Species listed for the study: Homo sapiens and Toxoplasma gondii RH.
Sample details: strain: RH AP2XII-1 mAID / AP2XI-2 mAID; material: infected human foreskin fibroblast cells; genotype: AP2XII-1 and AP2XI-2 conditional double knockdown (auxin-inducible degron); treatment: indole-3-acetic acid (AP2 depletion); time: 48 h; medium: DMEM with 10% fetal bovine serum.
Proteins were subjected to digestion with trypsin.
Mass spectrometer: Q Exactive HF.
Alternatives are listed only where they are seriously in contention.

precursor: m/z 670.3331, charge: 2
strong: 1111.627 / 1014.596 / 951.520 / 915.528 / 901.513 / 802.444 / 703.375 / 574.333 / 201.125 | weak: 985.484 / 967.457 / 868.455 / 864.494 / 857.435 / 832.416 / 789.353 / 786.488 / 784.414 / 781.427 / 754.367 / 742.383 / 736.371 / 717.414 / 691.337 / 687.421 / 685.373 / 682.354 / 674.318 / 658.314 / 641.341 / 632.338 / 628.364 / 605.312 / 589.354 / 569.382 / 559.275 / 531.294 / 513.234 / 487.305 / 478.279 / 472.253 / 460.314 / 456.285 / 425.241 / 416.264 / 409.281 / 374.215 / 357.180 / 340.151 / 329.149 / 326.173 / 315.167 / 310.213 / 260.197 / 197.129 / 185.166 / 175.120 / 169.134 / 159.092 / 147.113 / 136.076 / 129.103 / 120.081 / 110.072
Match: DIC[Carbamidomethyl]SFQESLLK
Confidence: 90%
Mods: carbamidomethylation on C3; Matched intensity: 11%; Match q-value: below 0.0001; Precursor neutral mass: 1338.652 Da; Residues the ladder does not order: D1-C3, S8-L9
Explained peaks:
- 951.520: y8
- 201.125: a2
- 864.494: y7
- 717.414: y6
- 589.354: y5
- 120.081: imm(F)
- 129.103: y1-H2O
- 260.197: y2
- 460.314: y4
- 147.113: y1
Probable second peptide in the scan: DIPVLVATDVAAR [z=2] - y1 175.120, b3 326.173, y4 416.264, b4 425.241, y6 632.338, y7 703.375, y8 802.444, y9 915.528, y10 1014.596